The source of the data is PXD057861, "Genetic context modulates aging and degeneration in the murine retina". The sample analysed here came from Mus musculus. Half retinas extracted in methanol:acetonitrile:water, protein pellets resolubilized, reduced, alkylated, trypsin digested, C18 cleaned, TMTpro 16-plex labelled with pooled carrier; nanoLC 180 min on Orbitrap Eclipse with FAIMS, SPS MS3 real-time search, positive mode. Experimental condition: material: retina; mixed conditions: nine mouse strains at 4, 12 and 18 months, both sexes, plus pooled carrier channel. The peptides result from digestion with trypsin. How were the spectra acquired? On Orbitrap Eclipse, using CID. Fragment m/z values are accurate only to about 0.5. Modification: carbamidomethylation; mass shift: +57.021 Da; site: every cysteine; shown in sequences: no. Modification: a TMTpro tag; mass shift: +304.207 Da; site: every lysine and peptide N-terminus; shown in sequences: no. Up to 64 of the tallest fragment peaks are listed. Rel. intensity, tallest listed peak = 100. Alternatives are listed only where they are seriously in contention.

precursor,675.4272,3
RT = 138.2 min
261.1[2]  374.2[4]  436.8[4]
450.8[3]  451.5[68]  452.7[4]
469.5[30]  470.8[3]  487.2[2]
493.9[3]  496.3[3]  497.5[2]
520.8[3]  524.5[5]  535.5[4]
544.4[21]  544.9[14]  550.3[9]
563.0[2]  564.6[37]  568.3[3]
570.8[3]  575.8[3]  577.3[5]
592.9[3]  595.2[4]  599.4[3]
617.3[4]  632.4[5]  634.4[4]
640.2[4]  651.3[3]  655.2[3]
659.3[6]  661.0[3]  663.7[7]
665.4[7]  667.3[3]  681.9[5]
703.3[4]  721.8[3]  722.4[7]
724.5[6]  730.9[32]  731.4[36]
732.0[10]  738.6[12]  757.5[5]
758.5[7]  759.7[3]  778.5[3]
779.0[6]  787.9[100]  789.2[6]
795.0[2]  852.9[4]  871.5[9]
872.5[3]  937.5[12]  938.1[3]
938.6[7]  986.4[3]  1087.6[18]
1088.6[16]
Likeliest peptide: LLQVLDTPYLLK (prob. 99%)
Modifications: only the fixed ones
Chemical formula: C84[13C]14H164N16[15N]4O24
Precursor error: +1.0 ppm
Cleavages seen: 6 of 11
Organism: Mus musculus
Precursor neutral mass: 2023.260 Da
Residues the ladder does not order: L1-V4, P8-L10
Marked peaks:
mz,ion
451.5,y1
469.5,y5²⁺
544.4,b7²⁺
564.6,y2
577.3,y7²⁺
731.4,b10²⁺
738.6,y10-H2O²⁺
758.5,b4
759.7,b4 isotope
787.9,b11²⁺
871.5,b5
872.5,b5 isotope
937.5,y5
986.4,b6
1087.6,b7